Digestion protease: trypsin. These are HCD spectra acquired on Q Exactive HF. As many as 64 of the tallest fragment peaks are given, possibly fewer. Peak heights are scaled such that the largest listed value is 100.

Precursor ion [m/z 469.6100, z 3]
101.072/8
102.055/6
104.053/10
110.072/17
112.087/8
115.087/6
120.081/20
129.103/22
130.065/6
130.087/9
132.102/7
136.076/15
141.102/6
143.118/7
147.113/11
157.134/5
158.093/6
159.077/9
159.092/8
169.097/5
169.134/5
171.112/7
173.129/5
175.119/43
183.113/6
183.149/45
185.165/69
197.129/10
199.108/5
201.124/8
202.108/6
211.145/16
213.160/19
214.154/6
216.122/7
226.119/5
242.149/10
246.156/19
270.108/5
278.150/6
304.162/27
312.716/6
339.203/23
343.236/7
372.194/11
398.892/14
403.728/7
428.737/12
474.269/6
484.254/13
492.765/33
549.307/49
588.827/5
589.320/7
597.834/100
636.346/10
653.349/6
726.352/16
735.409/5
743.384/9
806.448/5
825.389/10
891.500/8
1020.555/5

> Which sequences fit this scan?
1. IVPLQLPGREER, 99%

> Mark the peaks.
immonium Q at 101.072, immonium E at 102.055, immonium R-NH3 at 112.087, y1-NH3 at 158.093, int. VP-CO at 169.134, y1 at 175.119, int. PL-CO at 183.149, a2 at 185.165, int. VP at 197.129, int. PL at 211.145, b2 at 213.160, int. LQ-CO at 214.154, int. LQ at 242.149, y2 at 304.162, int. PLQ at 339.203, y6 2+ at 372.194, y10 3+ at 398.892, y7 2+ at 428.737, y8-NH3 2+ at 484.254, y8 2+ at 492.765, y9 2+ at 549.307, y10-H2O 2+ at 588.827, y10-NH3 2+ at 589.320, y10 2+ at 597.834, y6-NH3 at 726.352, y6 at 743.384